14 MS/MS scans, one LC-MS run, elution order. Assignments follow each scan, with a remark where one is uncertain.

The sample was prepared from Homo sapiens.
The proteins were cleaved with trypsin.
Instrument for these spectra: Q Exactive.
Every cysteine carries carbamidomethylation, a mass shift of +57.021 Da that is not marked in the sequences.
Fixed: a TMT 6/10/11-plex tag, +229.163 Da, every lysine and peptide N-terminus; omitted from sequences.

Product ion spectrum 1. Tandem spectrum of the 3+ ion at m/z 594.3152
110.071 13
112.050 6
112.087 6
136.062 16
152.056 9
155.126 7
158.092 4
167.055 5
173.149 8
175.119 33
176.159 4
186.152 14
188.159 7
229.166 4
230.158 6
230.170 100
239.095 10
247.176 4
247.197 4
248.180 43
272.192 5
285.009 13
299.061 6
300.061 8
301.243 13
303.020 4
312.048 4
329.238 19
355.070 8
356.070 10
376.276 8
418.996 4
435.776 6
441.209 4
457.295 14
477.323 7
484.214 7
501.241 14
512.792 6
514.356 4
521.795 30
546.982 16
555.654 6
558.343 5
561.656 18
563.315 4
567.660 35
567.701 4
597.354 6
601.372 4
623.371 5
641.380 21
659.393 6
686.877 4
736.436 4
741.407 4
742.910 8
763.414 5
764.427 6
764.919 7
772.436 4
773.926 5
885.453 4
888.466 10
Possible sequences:
1. VQTT(ph)PSKPGGDR (favoured)
2. VQTTPS(ph)KPGGDR (outside chance)
Localization is not certain.
Taxon: Homo sapiens
Annotation (first sequence):
m/z 230.170: cleaved tag
m/z 175.119: y1
m/z 521.795: y8(2+)
m/z 641.380: b4-H3PO4
m/z 329.238: b1
m/z 561.656: parent-H3PO4(3+)
m/z 457.295: b2
m/z 501.241: y5
m/z 301.243: a1
m/z 484.214: y5-NH3
m/z 112.087: imm. R-NH3
m/z 512.792: y8-H2O(2+)
m/z 558.343: b3
m/z 563.315: y9-H3PO4(2+)
m/z 158.092: y1-NH3

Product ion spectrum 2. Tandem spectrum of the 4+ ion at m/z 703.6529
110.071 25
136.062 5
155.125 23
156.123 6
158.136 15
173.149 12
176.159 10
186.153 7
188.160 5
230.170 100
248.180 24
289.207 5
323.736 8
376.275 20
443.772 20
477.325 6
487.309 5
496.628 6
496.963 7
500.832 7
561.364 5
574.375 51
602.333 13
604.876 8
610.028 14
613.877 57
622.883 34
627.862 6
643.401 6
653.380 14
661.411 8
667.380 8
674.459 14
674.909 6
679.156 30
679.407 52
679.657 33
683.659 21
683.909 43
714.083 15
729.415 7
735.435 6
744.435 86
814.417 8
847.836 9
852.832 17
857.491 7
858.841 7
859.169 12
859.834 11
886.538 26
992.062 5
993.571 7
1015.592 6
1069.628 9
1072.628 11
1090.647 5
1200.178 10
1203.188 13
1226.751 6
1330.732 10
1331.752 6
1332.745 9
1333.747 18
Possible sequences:
1. SKPDEKDPEKS(ph)PTK (secure)
Error: +0.7 ppm
Intensity explained: 54%
Taxon: Homo sapiens
Annotation:
m/z 230.170: cleaved tag
m/z 744.435: b7(2+)
m/z 613.877: y7-H3PO4(2+)
m/z 679.407: parent-H3PO4(4+)+i
m/z 574.375: y3
m/z 679.657: parent-H3PO4(4+)+2i
m/z 679.156: parent-H3PO4(4+)
m/z 886.538: b4
m/z 376.275: y1
m/z 443.772: b4(2+)
m/z 674.459: b2
m/z 602.333: int. DEK
m/z 814.417: int. PDEKD
m/z 857.491: b9(2+)
m/z 496.963: b7(3+)+i
m/z 500.832: y5-H3PO4(2+)
m/z 643.401: y4-H3PO4
m/z 735.435: b7-H2O(2+)
m/z 477.325: y2
m/z 1226.751: y7-H3PO4
m/z 496.628: b7(3+)
m/z 1015.592: b5
m/z 289.207: a1

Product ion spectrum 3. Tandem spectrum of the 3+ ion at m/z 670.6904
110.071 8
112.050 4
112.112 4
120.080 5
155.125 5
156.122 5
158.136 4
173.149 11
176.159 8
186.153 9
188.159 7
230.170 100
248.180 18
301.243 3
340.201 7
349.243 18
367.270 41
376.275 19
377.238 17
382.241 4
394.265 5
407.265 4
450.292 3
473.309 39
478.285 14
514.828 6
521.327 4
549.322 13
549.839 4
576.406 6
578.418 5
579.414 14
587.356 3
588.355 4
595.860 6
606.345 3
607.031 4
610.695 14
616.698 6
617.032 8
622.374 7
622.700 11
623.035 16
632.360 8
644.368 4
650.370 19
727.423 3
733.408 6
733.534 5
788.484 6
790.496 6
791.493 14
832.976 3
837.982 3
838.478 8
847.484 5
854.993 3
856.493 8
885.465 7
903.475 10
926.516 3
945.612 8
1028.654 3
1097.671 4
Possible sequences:
1. FTATM(ox)ST(ph)PDKK (probable)
Error: -1.0 ppm
Intensity explained: 53%
Taxon: Homo sapiens
Annotation:
m/z 230.170: cleaved tag
m/z 367.270: y2(2+)
m/z 473.309: y4(2+)
m/z 376.275: y1
m/z 650.370: b4
m/z 349.243: a1
m/z 377.238: b1
m/z 478.285: b2
m/z 549.322: b3
m/z 945.612: y4
m/z 632.360: b4-H2O
m/z 622.374: a4
m/z 733.408: b5-CH4SO
m/z 514.828: y5-H3PO4(2+)
m/z 120.080: imm. F
m/z 733.534: y2
m/z 521.327: a3
m/z 1028.654: y5-H3PO4
m/z 450.292: a2

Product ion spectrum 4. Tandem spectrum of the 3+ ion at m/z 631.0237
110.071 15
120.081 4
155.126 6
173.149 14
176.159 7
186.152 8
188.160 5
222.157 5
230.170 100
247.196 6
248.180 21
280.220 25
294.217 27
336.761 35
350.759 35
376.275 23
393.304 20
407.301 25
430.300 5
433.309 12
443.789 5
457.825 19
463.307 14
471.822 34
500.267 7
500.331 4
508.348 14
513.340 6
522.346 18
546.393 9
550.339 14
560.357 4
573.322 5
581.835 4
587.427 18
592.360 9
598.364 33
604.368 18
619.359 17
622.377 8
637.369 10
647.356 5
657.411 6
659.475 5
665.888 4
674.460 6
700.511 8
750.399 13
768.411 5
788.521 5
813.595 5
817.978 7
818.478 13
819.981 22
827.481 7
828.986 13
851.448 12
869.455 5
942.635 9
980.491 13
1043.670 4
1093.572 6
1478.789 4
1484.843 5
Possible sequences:
1. KIIETMS(ph)SSK (uncertain)
2. KIIET(ph)MSSSK (uncertain)
Localization is not certain.
Taxon: Homo sapiens
Annotation (first sequence):
m/z 230.170: cleaved tag
m/z 350.759: b2(2+)
m/z 471.822: b4(2+)
m/z 598.364: parent-H3PO4(3+)
m/z 294.217: b1(2+)
m/z 407.301: b3(2+)
m/z 376.275: y1
m/z 587.427: b1
m/z 522.346: b5(2+)
m/z 619.359: y4-H3PO4
m/z 550.339: y3
m/z 463.307: y2
m/z 980.491: y7-H3PO4
m/z 750.399: y5-H3PO4
m/z 851.448: y6-H3PO4
m/z 942.635: b4
m/z 700.511: b2
m/z 622.377: b7-H3PO4(2+)
m/z 1093.572: y8-H3PO4
m/z 513.340: b5-H2O(2+)
m/z 813.595: b3
m/z 665.888: b8-H3PO4(2+)

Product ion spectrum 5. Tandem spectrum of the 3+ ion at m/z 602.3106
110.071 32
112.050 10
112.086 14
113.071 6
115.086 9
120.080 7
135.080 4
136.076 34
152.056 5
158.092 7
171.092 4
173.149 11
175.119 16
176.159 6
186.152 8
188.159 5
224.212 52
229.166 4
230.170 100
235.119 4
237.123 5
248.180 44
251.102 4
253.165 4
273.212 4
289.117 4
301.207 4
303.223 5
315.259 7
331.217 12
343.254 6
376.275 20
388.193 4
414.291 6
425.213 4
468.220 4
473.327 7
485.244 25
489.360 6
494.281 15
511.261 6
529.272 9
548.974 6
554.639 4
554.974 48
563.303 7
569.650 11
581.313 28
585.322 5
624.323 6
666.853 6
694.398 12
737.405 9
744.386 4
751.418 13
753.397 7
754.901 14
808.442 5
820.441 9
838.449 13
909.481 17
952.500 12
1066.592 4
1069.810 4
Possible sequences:
1. TYSLGSALRPSTS(ph)R (uncertain)
2. TYSLGSALRPS(ph)TSR (outside chance)
3. TYSLGSALRPST(ph)SR (outside chance)
Localization is not certain.
Taxon: Homo sapiens
Annotation (first sequence):
m/z 230.170: cleaved tag
m/z 136.076: imm. Y
m/z 581.313: b3
m/z 909.481: b7
m/z 175.119: y1
m/z 494.281: b2
m/z 112.086: imm. R-NH3
m/z 838.449: b6
m/z 751.418: b5
m/z 331.217: b1
m/z 694.398: b4
m/z 569.650: parent-H3PO4(3+)
m/z 529.272: y5-H3PO4
m/z 820.441: b6-H2O
m/z 158.092: y1-NH3
m/z 563.303: b3-H2O
m/z 303.223: a1

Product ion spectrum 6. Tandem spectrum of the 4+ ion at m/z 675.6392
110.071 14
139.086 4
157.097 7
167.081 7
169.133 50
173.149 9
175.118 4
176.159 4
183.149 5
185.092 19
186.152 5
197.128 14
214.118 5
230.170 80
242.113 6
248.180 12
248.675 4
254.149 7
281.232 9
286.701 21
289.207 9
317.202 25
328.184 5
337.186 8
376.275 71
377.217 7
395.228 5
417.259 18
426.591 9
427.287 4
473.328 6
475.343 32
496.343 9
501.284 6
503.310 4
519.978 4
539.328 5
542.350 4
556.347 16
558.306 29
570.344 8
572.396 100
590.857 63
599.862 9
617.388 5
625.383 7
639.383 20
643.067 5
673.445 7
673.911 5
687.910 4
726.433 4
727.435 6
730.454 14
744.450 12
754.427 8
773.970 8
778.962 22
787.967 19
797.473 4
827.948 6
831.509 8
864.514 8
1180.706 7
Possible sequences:
1. SPSGPVKS(ph)PPLSPVGTTPVK (secure)
Error: -0.1 ppm
Intensity explained: 72%
Taxon: Homo sapiens
Annotation:
m/z 572.396: y3
m/z 230.170: cleaved tag
m/z 376.275: y1
m/z 590.857: b8-H3PO4(2+)
m/z 169.133: int. PV-CO
m/z 475.343: y2
m/z 558.306: b4
m/z 317.202: b1
m/z 286.701: y3(2+)
m/z 639.383: b9-H3PO4(2+)
m/z 185.092: int. PS
m/z 787.967: b12-H3PO4(2+)
m/z 556.347: b7(2+)
m/z 197.128: int. PV
m/z 744.450: b11-H3PO4(2+)
m/z 289.207: a1
m/z 754.427: b6
m/z 831.509: y6
m/z 1180.706: b8-H3PO4
m/z 167.081: int. PS-H2O
m/z 673.445: y4
m/z 157.097: int. VG
m/z 254.149: int. GPV
m/z 827.948: b12-H2O(2+)
m/z 501.284: b3
m/z 242.113: int. PSG
m/z 395.228: int. PPLS
m/z 726.433: a6
m/z 687.910: b10-H3PO4(2+)

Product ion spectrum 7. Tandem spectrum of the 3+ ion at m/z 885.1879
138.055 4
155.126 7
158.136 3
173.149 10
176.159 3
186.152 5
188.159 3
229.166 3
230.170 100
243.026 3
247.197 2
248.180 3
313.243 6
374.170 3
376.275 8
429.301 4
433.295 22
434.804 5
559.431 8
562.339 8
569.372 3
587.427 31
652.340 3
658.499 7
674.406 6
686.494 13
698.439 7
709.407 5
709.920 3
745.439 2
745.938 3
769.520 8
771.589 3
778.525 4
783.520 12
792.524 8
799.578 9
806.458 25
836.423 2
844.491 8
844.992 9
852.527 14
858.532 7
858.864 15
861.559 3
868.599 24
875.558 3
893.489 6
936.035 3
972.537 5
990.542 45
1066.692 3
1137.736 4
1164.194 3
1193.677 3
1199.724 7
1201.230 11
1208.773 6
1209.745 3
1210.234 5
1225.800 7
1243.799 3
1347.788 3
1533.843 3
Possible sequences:
1. KVLS(ph)PTAAKPSPFEGK (secure)
Error: -0.3 ppm
Intensity explained: 73%
Taxon: Homo sapiens
Annotation:
m/z 230.170: cleaved tag
m/z 990.542: y7
m/z 587.427: b1
m/z 806.458: y5
m/z 868.599: b4-H3PO4
m/z 433.295: y2
m/z 852.527: parent-H3PO4(3+)
m/z 686.494: b2
m/z 783.520: b9-H3PO4(2+)
m/z 844.992: y12(2+)+i
m/z 799.578: b3
m/z 376.275: y1
m/z 562.339: y3
m/z 559.431: a1
m/z 844.491: y12(2+)
m/z 698.439: int. PTAAK
m/z 658.499: a2
m/z 1208.773: b8-H3PO4
m/z 893.489: y6
m/z 674.406: y8(2+)
m/z 434.804: b4-H3PO4(2+)
m/z 972.537: y7-H2O
m/z 709.407: y4
m/z 1137.736: b7-H3PO4
m/z 429.301: int. AK
m/z 771.589: a3
m/z 709.920: y9(2+)
m/z 569.372: b7-H3PO4(2+)
m/z 875.558: b11-H3PO4(2+)
m/z 1066.692: b6-H3PO4
m/z 745.938: y10(2+)+i
m/z 1347.788: y8
m/z 374.170: int. PFE
m/z 745.439: y10(2+)

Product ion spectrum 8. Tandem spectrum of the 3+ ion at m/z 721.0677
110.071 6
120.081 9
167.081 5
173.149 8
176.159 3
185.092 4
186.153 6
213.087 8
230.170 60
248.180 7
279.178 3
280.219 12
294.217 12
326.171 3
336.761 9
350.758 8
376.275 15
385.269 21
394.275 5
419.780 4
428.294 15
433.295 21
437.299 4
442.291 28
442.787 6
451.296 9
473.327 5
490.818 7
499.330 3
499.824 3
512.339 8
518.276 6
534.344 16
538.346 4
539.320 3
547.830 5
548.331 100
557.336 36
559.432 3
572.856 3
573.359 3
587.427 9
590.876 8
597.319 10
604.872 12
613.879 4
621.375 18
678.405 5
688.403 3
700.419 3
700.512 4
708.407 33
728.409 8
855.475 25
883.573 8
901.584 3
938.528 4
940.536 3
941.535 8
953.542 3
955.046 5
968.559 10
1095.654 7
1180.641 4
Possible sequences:
1. KLS(ph)NPDIFSSTGK (secure)
Error: +0.6 ppm
Intensity explained: 67%
Taxon: Homo sapiens
Annotation:
m/z 548.331: b6-H3PO4(2+)
m/z 230.170: cleaved tag
m/z 708.407: y5
m/z 442.291: b4-H3PO4(2+)
m/z 855.475: y6
m/z 433.295: y2
m/z 385.269: b3-H3PO4(2+)
m/z 621.375: y4
m/z 534.344: y3
m/z 376.275: y1
m/z 604.872: b7-H3PO4(2+)
m/z 294.217: b1(2+)
m/z 597.319: b6(2+)
m/z 968.559: y7
m/z 587.427: b1
m/z 120.081: imm. F
m/z 350.758: b2(2+)
m/z 883.573: b4-H3PO4
m/z 213.087: int. PD
m/z 490.818: b5-H3PO4(2+)
m/z 1095.654: b6-H3PO4
m/z 678.405: b8-H3PO4(2+)
m/z 185.092: int. PD-CO
m/z 700.512: b2
m/z 1180.641: y9
m/z 688.403: parent-H3PO4(3+)
m/z 559.432: a1
m/z 326.171: int. PDI

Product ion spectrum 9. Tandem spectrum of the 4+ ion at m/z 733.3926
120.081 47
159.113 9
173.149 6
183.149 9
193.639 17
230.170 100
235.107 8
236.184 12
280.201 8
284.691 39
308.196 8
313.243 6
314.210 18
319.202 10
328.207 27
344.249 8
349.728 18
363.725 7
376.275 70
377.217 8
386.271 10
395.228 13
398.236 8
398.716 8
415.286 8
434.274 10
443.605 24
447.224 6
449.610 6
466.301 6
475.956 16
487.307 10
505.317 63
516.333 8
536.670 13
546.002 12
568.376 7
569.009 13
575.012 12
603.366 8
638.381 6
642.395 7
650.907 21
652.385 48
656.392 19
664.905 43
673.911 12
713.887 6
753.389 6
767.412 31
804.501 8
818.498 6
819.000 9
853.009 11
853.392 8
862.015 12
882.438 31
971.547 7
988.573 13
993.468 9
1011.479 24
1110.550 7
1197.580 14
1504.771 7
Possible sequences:
1. RLS(ph)SASTGKPPLSVEDDFEK (probable)
Error: +0.2 ppm
Intensity explained: 67%
Annotation:
m/z 230.170: cleaved tag
m/z 376.275: y1
m/z 505.317: y2
m/z 652.385: y3
m/z 120.081: imm. F
m/z 664.905: b9-H3PO4(2+)
m/z 284.691: b3-H3PO4(2+)
m/z 882.438: y5
m/z 767.412: y4
m/z 328.207: b4-H3PO4(2+)
m/z 1011.479: y6
m/z 193.639: b1(2+)
m/z 1197.580: y8
m/z 395.228: int. PPLS
m/z 862.015: b13-H3PO4(2+)
m/z 487.307: y2-H2O
m/z 386.271: b1
m/z 993.468: y6-H2O
m/z 819.000: b12-H3PO4(2+)+i
m/z 415.286: int. GK
m/z 516.333: int. TGK
m/z 603.366: int. STGK
m/z 308.196: int. PPL
m/z 971.547: b8-H3PO4
m/z 363.725: b5-H3PO4(2+)
m/z 1110.550: y7
m/z 568.376: b3-H3PO4
m/z 1504.771: y11
m/z 753.389: b4
m/z 447.224: b6-H2O(2+)
m/z 713.887: b9(2+)
m/z 818.498: b12-H3PO4(2+)

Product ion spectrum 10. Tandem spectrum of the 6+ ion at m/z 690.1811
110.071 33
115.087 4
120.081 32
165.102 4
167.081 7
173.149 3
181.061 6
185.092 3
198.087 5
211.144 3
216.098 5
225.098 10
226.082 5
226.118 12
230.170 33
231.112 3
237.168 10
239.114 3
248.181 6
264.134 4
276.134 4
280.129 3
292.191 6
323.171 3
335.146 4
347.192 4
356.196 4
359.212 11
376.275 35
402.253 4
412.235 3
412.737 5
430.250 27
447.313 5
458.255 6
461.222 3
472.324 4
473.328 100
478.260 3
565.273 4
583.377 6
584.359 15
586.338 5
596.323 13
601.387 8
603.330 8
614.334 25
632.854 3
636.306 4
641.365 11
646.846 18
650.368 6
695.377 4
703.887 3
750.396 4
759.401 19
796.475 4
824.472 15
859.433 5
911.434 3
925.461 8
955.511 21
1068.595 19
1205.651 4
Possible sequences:
1. EAPSPLMIHSPQMS(ph)QFQSLTHQSPPQQNVQPK (uncertain)
2. EAPSPLMIHSPQMSQFQSLTHQS(ph)PPQQNVQPK (outside chance)
3. EAPSPLMIHSPQMSQFQS(ph)LTHQSPPQQNVQPK (outside chance)
Localization is not certain.
Annotation (first sequence):
m/z 473.328: y2
m/z 376.275: y1
m/z 230.170: cleaved tag
m/z 110.071: imm. H
m/z 120.081: imm. F
m/z 430.250: b2
m/z 614.334: b4
m/z 955.511: b7
m/z 759.401: b12(2+)
m/z 1068.595: b8
m/z 646.846: b10(2+)
m/z 824.472: b6
m/z 584.359: y3-NH3
m/z 596.323: b4-H2O
m/z 226.118: int. PQ
m/z 359.212: b1
m/z 237.168: y2(2+)
m/z 225.098: int. HS
m/z 603.330: b9(2+)
m/z 601.387: y3
m/z 167.081: int. PS-H2O
m/z 583.377: y3-H2O
m/z 216.098: int. QS
m/z 586.338: a4
m/z 198.087: int. QS-H2O
m/z 859.433: b14-H3PO4(2+)
m/z 1205.651: b9
m/z 276.134: int. QF
m/z 565.273: int. PPQQN
m/z 695.377: b11(2+)
m/z 796.475: a6
m/z 750.396: b12-H2O(2+)
m/z 402.253: a2
m/z 185.092: int. PS
m/z 412.235: b2-H2O
m/z 211.144: int. PL
m/z 239.114: int. TH
m/z 323.171: int. PPQ

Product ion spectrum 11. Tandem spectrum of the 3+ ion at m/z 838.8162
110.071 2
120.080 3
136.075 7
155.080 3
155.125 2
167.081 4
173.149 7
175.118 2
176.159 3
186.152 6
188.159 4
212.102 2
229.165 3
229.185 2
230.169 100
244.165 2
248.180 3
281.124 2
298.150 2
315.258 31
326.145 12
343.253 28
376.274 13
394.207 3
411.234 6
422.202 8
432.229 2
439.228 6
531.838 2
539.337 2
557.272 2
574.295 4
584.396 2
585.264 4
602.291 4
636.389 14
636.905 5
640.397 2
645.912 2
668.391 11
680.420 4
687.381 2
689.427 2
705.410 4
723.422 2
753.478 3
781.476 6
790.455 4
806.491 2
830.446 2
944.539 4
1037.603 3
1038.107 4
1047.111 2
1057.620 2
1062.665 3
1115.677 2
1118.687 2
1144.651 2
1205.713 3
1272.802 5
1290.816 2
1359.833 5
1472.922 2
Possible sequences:
1. IPGGNIYISPLKS(ph)PYK (secure)
Error: +0.0 ppm
Intensity explained: 73%
Taxon: Homo sapiens
Annotation:
m/z 230.169: cleaved tag
m/z 315.258: a1
m/z 343.253: b1
m/z 636.389: y3
m/z 376.274: y1
m/z 326.145: int. PGGN
m/z 668.391: b5
m/z 136.075: imm. Y
m/z 781.476: b6
m/z 439.228: int. PGGNI
m/z 1359.833: y8-H3PO4
m/z 636.905: y7-H3PO4(2+)
m/z 1272.802: y7-H3PO4
m/z 705.410: y4-H3PO4
m/z 944.539: b7
m/z 1038.107: y15-H3PO4(2+)+i
m/z 602.291: int. PGGNIY
m/z 680.420: y8-H3PO4(2+)
m/z 1037.603: y15-H3PO4(2+)
m/z 753.478: a6
m/z 1062.665: y5-H3PO4
m/z 212.102: int. PGG
m/z 531.838: y5-H3PO4(2+)
m/z 1057.620: b8
m/z 1144.651: b9
m/z 539.337: y2
m/z 640.397: a5
m/z 1472.922: y9-H3PO4

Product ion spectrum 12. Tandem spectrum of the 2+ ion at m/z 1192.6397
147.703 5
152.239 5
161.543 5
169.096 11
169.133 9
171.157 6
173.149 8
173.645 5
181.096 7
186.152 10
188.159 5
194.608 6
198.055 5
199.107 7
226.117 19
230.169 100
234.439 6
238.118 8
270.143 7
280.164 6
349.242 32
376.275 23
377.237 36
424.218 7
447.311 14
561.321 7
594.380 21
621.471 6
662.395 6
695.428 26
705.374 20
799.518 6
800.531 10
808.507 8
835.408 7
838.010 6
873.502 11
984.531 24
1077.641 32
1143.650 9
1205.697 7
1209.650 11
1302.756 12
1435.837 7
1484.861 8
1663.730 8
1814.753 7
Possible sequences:
1. FPSSGPVT(ph)PQPTALTFAK (secure)
Error: +2.3 ppm
Intensity explained: 71%
Taxon: Homo sapiens
Annotation:
m/z 230.169: cleaved tag
m/z 377.237: b1
m/z 349.242: a1
m/z 1077.641: y8
m/z 695.428: y4
m/z 984.531: b8-H3PO4
m/z 376.275: y1
m/z 594.380: y3
m/z 705.374: b5
m/z 226.117: int. PQ
m/z 447.311: y2
m/z 1302.756: y10
m/z 1209.650: b10-H3PO4
m/z 1143.650: parent-H3PO4(2+)
m/z 808.507: y5
m/z 1484.861: y12-H3PO4
m/z 1205.697: y9
m/z 199.107: int. PT
m/z 561.321: b3
m/z 270.143: int. PTA
m/z 181.096: int. PT-H2O
m/z 424.218: int. PQPT

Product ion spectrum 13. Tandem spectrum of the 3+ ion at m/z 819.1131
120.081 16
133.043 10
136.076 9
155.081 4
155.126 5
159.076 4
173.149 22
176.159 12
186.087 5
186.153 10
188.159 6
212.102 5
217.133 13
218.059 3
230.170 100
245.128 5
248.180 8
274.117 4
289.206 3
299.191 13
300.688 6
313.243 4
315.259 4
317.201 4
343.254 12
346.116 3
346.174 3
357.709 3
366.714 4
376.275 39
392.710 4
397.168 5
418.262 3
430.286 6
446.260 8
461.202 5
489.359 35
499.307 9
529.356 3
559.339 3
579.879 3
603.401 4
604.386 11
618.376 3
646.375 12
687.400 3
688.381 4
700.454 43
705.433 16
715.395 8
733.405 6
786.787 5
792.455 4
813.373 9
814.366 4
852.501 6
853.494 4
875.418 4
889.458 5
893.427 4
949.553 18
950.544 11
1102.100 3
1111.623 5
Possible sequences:
1. S(ph)FLESNYFTKPNLK (secure)
Error: +0.3 ppm
Intensity explained: 45%
Taxon: Homo sapiens
Annotation:
m/z 230.170: cleaved tag
m/z 700.454: y4
m/z 376.275: y1
m/z 489.359: y2
m/z 120.081: imm. F
m/z 136.076: imm. Y
m/z 446.260: b2-H3PO4
m/z 889.458: b6-H3PO4
m/z 397.168: b1
m/z 603.401: y3
m/z 688.381: b4-H3PO4
m/z 559.339: b3-H3PO4
m/z 529.356: y5(2+)
m/z 579.879: y6(2+)

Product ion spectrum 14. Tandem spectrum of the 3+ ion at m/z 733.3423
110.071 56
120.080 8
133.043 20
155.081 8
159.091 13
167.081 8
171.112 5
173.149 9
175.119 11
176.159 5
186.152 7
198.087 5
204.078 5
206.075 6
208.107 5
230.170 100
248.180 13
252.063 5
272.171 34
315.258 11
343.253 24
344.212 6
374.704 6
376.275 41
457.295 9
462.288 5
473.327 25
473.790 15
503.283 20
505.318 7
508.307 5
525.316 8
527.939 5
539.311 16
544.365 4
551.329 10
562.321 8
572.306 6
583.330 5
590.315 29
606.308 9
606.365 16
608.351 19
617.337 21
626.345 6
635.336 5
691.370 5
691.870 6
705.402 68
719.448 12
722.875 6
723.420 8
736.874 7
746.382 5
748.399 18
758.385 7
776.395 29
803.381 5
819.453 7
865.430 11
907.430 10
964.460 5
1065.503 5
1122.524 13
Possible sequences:
1. ICSWMGTGLCPGPLS(ph)PR (secure)
Error: -1.6 ppm
Intensity explained: 54%
Taxon: Homo sapiens
Annotation:
m/z 230.170: cleaved tag
m/z 705.402: y7-H3PO4
m/z 272.171: y2
m/z 776.395: b4
m/z 590.315: b3
m/z 343.253: b1
m/z 503.283: b2
m/z 133.043: imm. C(cam)
m/z 608.351: y6-H3PO4
m/z 748.399: a4
m/z 159.091: imm. W
m/z 1122.524: b8
m/z 175.119: y1
m/z 315.258: a1
m/z 865.430: y8-H3PO4
m/z 907.430: b5
m/z 551.329: y5-H3PO4
m/z 562.321: a3
m/z 758.385: b4-H2O
m/z 572.306: b3-H2O
m/z 964.460: b6
m/z 803.381: y7
m/z 1065.503: b7